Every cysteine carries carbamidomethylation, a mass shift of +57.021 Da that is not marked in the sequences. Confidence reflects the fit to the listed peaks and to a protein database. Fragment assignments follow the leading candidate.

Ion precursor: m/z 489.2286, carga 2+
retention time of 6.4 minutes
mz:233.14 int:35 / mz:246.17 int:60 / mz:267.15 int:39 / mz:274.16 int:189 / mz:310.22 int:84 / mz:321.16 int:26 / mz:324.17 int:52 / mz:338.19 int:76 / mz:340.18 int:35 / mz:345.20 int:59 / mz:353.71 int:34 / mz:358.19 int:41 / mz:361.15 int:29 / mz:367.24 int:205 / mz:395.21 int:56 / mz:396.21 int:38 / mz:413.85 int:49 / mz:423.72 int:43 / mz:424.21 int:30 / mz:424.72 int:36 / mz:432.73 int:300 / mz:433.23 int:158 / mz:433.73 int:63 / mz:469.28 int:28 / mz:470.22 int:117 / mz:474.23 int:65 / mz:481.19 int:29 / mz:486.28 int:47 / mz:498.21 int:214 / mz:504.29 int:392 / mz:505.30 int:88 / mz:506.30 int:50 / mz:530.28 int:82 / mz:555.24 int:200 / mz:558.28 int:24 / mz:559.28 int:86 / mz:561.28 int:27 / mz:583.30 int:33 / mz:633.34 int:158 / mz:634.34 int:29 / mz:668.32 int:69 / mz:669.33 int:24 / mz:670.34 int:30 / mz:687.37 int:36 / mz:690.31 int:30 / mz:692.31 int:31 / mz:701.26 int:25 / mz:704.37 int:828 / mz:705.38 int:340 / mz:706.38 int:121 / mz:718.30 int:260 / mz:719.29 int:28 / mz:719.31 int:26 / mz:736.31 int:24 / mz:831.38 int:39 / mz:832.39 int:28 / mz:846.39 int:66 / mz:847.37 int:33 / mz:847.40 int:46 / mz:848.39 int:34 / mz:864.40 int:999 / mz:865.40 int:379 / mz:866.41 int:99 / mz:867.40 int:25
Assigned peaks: a2 (246.17), b2 (274.16), y2 (310.22), b3 (345.20), y3 (367.24), y7²⁺ (432.73), b4 (474.23), y4-H2O (486.28), y4 (504.29), y4+i (505.30), a5 (583.30), y5 (633.34), y5+i (634.34), b6 (668.32), b6+i (669.33), y6-NH3 (687.37), y6 (704.37), y6+i (705.38), b7 (831.38), y7-H2O (846.39), y7 (864.40), y7+i (865.40)
Peptide: ICAEHGYK
Match confidence: 0.99
Elemental formula: C42H64N12O13S
Theoretical neutral mass: 976.4437 Da
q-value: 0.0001
From protein: Uncharacterized protein YMR209C (YMR209C, Q03648)
Precursor neutral mass: 976.443 Da

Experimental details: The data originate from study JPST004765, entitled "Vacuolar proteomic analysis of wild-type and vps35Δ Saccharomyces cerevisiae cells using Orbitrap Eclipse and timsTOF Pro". The sample derives from Saccharomyces cerevisiae. The proteins were cleaved with trypsin. Fragment tolerance: 0.5 m/z.